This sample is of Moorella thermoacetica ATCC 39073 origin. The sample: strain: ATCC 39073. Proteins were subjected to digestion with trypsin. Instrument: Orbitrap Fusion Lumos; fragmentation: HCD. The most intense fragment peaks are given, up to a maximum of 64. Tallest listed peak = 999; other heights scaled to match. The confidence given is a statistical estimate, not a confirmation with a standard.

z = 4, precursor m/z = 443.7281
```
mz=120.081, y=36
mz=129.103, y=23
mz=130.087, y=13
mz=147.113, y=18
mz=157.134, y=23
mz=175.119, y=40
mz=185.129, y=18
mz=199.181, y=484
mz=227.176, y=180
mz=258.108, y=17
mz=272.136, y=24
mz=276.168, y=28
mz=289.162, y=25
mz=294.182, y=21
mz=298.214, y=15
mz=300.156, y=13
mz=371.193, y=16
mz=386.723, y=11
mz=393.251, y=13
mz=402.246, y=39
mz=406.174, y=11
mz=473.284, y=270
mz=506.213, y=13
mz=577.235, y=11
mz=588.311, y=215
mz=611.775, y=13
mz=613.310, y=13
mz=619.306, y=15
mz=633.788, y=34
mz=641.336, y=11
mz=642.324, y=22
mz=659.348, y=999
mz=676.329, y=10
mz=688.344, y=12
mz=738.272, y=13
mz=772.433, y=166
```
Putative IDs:
1. ITQATSGNKPTEIVFK with a calcium ion in place of two protons (+37.947 Da) (unlocalised) (prob. 40%)
Precursor neutral mass: 1770.883 Da
Labelled peaks:
120.081 → imm. F
129.103 → y1-H2O
130.087 → y1-NH3
147.113 → y1
294.182 → y2
393.251 → y3
633.788 → b12 2+